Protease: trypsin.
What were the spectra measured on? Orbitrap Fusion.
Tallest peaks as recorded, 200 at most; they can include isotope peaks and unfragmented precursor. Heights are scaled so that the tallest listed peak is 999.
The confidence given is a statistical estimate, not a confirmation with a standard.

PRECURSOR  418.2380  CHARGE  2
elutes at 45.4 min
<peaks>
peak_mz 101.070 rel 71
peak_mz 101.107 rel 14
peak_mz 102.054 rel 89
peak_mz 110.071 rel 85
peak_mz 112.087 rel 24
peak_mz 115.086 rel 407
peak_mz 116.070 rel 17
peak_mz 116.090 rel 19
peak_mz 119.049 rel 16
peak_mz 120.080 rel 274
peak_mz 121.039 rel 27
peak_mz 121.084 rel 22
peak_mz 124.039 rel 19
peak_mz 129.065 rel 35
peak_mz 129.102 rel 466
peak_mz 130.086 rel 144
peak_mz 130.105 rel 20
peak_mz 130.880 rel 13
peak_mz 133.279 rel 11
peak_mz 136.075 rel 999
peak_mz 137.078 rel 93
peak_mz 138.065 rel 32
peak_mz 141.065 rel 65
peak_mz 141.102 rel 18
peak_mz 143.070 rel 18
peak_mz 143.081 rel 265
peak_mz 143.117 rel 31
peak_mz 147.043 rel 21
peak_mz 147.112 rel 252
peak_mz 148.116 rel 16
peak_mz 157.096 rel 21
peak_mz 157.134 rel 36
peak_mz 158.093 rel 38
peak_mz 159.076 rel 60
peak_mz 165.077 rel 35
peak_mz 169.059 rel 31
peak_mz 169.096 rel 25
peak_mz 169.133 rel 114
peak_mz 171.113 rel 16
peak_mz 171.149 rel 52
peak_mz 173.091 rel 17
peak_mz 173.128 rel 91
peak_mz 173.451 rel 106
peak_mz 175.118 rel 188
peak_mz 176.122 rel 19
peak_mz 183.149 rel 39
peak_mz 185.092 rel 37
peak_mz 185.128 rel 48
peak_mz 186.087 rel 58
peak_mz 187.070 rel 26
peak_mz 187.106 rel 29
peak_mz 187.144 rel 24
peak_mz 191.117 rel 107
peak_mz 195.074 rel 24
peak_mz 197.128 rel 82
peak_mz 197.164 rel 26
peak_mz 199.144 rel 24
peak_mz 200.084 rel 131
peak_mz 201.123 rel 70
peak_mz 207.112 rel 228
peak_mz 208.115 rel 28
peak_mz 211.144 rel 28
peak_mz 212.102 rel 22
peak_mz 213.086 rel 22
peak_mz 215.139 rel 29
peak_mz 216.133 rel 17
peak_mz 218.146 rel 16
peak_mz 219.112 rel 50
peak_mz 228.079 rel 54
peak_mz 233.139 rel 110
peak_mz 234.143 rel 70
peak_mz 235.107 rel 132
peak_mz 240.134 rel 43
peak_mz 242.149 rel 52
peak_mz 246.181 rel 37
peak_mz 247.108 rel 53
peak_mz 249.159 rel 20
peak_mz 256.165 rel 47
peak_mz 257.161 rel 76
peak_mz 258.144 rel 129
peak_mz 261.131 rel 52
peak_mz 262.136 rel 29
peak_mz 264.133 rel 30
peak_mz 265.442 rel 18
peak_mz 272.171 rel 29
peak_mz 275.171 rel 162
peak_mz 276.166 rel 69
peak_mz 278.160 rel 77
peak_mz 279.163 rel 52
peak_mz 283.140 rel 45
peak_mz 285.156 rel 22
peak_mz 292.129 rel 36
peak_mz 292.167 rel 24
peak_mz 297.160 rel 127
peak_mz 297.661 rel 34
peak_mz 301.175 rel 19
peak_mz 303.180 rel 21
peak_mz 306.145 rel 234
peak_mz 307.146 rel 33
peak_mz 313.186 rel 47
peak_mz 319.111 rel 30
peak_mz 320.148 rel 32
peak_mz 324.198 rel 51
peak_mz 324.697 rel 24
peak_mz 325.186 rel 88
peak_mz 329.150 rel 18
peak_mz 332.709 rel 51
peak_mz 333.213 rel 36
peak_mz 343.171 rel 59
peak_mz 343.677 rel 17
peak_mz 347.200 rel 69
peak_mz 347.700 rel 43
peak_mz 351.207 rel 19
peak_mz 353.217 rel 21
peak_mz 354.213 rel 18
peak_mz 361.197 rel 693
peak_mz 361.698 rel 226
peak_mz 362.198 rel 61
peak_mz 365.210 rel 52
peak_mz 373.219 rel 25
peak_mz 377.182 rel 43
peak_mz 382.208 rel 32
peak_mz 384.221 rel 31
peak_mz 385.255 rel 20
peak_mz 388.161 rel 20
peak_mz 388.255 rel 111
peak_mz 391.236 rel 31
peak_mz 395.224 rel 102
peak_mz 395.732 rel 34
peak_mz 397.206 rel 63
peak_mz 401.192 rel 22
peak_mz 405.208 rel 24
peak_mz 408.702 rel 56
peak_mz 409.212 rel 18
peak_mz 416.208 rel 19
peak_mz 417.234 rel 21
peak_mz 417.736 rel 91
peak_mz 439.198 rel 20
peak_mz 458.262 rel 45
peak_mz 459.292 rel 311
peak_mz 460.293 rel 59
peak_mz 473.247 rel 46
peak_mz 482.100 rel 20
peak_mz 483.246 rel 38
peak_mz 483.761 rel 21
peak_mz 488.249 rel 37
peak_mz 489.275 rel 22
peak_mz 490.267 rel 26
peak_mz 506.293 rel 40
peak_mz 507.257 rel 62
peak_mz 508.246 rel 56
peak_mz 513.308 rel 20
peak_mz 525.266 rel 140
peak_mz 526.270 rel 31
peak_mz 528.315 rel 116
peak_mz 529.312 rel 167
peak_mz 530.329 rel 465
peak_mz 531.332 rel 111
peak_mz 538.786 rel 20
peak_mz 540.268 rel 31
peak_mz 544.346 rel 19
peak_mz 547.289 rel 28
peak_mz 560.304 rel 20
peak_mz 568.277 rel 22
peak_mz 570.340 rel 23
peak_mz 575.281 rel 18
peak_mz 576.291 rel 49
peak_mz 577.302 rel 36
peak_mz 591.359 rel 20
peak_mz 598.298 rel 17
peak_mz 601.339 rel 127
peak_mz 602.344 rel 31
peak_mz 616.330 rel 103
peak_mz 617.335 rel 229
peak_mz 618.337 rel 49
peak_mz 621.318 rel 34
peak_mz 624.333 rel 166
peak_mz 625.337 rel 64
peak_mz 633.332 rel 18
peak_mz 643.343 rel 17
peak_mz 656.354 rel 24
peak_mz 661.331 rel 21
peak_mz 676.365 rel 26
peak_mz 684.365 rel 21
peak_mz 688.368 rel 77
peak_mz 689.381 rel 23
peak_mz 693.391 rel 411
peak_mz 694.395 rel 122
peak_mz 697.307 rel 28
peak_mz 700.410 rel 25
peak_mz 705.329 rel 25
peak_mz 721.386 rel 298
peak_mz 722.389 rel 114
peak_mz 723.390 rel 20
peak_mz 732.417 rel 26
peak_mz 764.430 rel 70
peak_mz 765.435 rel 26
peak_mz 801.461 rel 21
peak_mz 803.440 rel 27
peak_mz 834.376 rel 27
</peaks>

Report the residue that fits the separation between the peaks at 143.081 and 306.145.
The gap is 163.064, which matches tyrosine (Y), residue mass 163.063.

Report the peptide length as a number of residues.
It has 8 residues.

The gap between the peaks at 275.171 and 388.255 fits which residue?
Taking the difference yields 113.084, in agreement with leucine or isoleucine (L/I), residue mass 113.084.

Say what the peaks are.
immonium Q = 101.070, immonium K = 101.107, a(2) = 115.086, a(2)+i = 116.090, y(1)-H2O = 129.102, y(1)-NH3 = 130.086, y(1)-H2O+i = 130.105, immonium Y = 136.075, immonium Y+i = 137.078, b(2) = 143.081, y(1) = 147.112, y(1)+i = 148.116, int AAL = 256.165, y(2)-H2O = 257.161, y(2)-NH3 = 258.144, y(2) = 275.171, b(3) = 306.145, b(3)+i = 307.146, int ALQ = 313.186, y(6)^2 = 347.200, y(6)^2+i = 347.700, b(4) = 377.182, int AALQ = 384.221, y(3) = 388.255, y(4) = 459.292, y(4)+i = 460.293, y(5)-NH3 = 513.308, y(5) = 530.329, y(5)+i = 531.332, y(6)-NH3 = 676.365, y(6) = 693.391, y(6)+i = 694.395, y(7) = 764.430, y(7)+i = 765.435

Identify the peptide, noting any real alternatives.
AAYAALQK
How sure: firm, 99%